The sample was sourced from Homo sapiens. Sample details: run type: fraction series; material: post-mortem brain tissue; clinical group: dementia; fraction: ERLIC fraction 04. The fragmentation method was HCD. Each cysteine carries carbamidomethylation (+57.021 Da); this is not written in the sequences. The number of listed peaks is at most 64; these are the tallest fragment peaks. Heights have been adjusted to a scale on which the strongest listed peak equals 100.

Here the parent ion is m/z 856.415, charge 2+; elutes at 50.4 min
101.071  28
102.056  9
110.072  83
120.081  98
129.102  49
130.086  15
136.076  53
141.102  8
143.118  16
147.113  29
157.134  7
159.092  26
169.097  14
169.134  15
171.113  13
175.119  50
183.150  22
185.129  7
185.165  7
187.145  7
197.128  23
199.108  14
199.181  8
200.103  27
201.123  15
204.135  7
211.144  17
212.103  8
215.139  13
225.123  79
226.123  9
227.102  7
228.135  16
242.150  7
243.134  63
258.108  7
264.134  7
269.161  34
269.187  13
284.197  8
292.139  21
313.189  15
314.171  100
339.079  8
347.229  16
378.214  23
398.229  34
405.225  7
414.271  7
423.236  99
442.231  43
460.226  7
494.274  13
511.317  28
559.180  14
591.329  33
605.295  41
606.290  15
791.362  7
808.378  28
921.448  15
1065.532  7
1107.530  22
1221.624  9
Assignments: 101.071 is immonium Q, 102.056 is a1, 110.072 is immonium H, 136.076 is immonium Y, 141.102 is internal PA-CO, 143.118 is internal LG-CO, 157.134 is internal IA-CO, 159.092 is immonium W, 169.097 is internal PA, 171.113 is internal LG, 185.129 is internal IA, 200.103 is internal AQ, 215.139 is a2, 225.123 is b2-H2O, 243.134 is b2, 269.161 is y2, 292.139 is internal PGH, 313.189 is internal IAQ, 314.171 is b3, 405.225 is y4-H2O, 423.236 is y4, 442.231 is b4, 494.274 is y5, 591.329 is y6, 605.295 is b5, 791.362 is b6, 808.378 is y8, 921.448 is y9, 1107.530 is y10
Candidate peptides:
1. (ac)-SIAQYWLGCPAPGHL, 0.99
Mods: acetylation on the N-terminus
Matched intensity: 60%
Protein: Vitronectin (VTN, P04004)
Position in protein: 464-478
Precursor neutral mass: 1710.815 Da